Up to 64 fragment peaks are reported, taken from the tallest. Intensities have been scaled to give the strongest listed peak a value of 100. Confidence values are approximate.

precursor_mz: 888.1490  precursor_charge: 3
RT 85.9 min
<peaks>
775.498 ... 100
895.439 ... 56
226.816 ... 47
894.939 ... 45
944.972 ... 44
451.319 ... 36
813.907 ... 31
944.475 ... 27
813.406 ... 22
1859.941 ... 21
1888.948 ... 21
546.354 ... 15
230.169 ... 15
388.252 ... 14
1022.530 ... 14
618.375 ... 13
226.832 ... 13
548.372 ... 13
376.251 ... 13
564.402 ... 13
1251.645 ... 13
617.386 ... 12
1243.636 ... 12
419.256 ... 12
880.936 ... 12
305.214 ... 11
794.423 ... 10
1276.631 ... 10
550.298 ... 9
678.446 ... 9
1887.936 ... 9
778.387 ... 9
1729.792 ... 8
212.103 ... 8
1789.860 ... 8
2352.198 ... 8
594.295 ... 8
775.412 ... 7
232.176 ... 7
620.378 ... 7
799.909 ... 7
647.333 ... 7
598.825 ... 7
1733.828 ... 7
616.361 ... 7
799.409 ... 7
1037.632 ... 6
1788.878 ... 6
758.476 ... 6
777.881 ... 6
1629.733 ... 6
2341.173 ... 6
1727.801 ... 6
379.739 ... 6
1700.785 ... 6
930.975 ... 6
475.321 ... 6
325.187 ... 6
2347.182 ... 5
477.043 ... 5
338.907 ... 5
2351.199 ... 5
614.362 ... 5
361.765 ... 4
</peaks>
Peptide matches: {"[+304.2071]-NMLMLDRDFNAYVPNLK[+304.2071]": 0.99}
Modifications: a TMTpro tag on the N-terminus and a TMTpro tag on K17
Elemental formula: C107[13C]14H194N26[15N]4O32S2
Theoretical neutral mass: 2661.4268 Da
Precursor mass error: -0.6 ppm
Share of listed intensity explained: 61%
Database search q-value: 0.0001
From protein: Uncharacterized protein TP-0789 domain-containing protein (Bd3159, Q6MIJ7)
Location: 77-93
Annotation:
m/z 212.103: internal PN
m/z 305.214: tag ion
m/z 325.187: internal PNL
m/z 379.739: y4-NH3^2+
m/z 388.252: y4^2+
m/z 419.256: b1
m/z 451.319: y1
m/z 550.298: b2
m/z 564.402: y2
m/z 647.333: b8^2+
m/z 678.446: y3
m/z 758.476: y4-NH3
m/z 775.498: y4
m/z 777.881: b10^2+
m/z 778.387: b10^2+ iso1
m/z 794.423: b4
m/z 813.406: b11^2+
m/z 813.907: b11^2+ iso1
m/z 894.939: b12^2+
m/z 895.439: b12^2+ iso1
m/z 944.475: b13^2+
m/z 944.972: b13^2+ iso1
m/z 1022.530: b6
m/z 1037.632: y6
m/z 1276.631: b8-NH3
m/z 1788.878: b12
m/z 1859.941: a13
m/z 1887.936: b13

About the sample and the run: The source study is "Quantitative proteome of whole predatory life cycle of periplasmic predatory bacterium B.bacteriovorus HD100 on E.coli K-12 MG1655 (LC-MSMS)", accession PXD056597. Derived from Bdellovibrio bacteriovorus HD100. Sample details: strain: HD100 and K-12 MG1655; material: cell pellet; genotype: wild type; medium: Ca/HEPES buffer. The enzyme used for digestion was trypsin. Spectra were acquired on Orbitrap Fusion Lumos.